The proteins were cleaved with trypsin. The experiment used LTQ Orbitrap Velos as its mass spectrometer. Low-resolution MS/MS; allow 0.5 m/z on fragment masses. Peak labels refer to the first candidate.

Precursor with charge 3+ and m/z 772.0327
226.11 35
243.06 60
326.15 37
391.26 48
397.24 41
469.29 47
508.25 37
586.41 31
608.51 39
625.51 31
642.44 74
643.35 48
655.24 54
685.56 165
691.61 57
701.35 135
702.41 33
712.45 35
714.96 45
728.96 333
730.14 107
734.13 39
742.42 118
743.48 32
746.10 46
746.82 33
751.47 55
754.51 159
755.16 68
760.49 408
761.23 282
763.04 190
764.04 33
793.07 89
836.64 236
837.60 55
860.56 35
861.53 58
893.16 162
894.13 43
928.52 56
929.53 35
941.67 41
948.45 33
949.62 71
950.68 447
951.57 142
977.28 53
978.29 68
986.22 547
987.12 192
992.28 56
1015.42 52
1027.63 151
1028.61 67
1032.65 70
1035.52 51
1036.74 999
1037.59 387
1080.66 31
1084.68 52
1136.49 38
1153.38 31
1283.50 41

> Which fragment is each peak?
469.29 y4 | 655.24 y5 | 742.42 y6 | 928.52 y7 | 1015.42 y8 | 508.25 y8(2+) | 608.51 y10(2+) | 728.96 y13(2+) | 793.07 y14(2+) | 836.64 y15(2+) | 893.16 y16(2+) | 950.68 y17(2+) | 986.22 y18(2+) | 1036.74 y19(2+) | 243.06 b2 | 1084.68 b20(2+) | 1027.63 y19-18(2+) | 226.11 b2-17 | 326.15 b3-18 | 397.24 b4-18 | 743.48 y6+i | 929.53 y7+i

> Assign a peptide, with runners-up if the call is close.
NQTADLSKPGSAESWSWHNAK
ID confidence: near certain

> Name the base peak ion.
Identity of m/z 1036.74: y19(2+) - the last 19 residues (TADLSKPGSAESWSWHNAK), charge 2+.

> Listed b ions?
b2 and b20.